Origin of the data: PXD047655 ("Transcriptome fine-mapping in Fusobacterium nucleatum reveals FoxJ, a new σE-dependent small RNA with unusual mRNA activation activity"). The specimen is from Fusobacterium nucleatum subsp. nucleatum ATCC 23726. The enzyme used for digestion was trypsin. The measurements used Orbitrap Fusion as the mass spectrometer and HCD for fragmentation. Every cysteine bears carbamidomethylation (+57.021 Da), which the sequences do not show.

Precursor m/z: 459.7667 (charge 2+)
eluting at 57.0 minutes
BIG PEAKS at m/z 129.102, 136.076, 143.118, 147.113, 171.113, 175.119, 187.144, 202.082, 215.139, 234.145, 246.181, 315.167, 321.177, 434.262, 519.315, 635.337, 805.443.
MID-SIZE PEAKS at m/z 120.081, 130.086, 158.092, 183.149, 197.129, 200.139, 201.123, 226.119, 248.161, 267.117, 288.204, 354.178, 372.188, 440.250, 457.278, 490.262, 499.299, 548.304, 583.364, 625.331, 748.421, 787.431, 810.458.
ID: LGLSNISSK
Estimated probability: 99%
Other candidates: nothing close
Formula: C39H71N11O14
Calculated mass: 917.5182 Da
Precursor error: +0.7 ppm
Protein's organism: Fusobacterium nucleatum
Measured neutral mass: 917.519 Da
Residues the ladder does not order: none
Explained peaks:
129.102,y1-H2O
130.086,y1-NH3
143.118,a2
147.113,y1
171.113,b2
201.123,internal LS
202.082,internal SN
234.145,y2
315.167,internal LSN
321.177,y3
372.188,internal GLSN
434.262,y4
548.304,y5
635.337,y6
748.421,y7
787.431,y8-H2O
805.443,y8